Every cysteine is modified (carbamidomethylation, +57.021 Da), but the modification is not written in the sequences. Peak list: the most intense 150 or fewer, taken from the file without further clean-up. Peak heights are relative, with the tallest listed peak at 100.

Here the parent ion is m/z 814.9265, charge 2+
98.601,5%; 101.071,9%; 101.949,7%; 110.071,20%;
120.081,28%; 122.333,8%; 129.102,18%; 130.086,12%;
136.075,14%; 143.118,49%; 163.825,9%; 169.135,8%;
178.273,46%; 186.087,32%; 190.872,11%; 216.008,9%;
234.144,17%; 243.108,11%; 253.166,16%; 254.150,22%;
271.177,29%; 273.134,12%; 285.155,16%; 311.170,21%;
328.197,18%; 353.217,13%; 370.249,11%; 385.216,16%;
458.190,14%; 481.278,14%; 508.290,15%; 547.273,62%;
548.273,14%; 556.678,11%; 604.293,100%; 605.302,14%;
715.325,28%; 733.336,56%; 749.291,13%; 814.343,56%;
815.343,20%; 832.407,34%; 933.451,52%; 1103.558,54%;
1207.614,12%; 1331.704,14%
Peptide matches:
1) GAGIGGLGITVEGPSESK (prob. 90%)
Elemental formula: C69H117N19O26 | Theoretical neutral mass: 1627.8417 Da | Error: -2.0 ppm | Explained intensity: 50% | Bonds covered: 8 of 17 | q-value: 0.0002 | Source protein: Filamin-B (FLNB, O75369) | Protein positions: 1355-1372 | Stretches of unproven order: G1-G3, I4-L7, G8-I9, P14-E16, S17-K18
What each peak is:
101.071 → a2
129.102 → y1-H2O
130.086 → y1-NH3
186.087 → b3
234.144 → y2
285.155 → GIGG internal
508.290 → b7-H2O
547.273 → y5
548.273 → y5 M+1
604.293 → y6
605.302 → y6 M+1
715.325 → y7-H2O
733.336 → y7
832.407 → y8
933.451 → y9
1103.558 → y11

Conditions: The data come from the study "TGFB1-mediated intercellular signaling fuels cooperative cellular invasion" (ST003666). The sample was sourced from Homo sapiens. Conditioned media from leader and follower cultures; label-free LC-MS/MS proteomics on Orbitrap Fusion Lumos, searched against human UniProtKB/Swiss-Prot. Recorded for this sample: material: conditioned medium; strain: follower subpopulation. Digestion: trypsin. Spectra were acquired by HCD fragmentation; the instrument was Thermo Orbitrap Fusion Lumos Tribrid.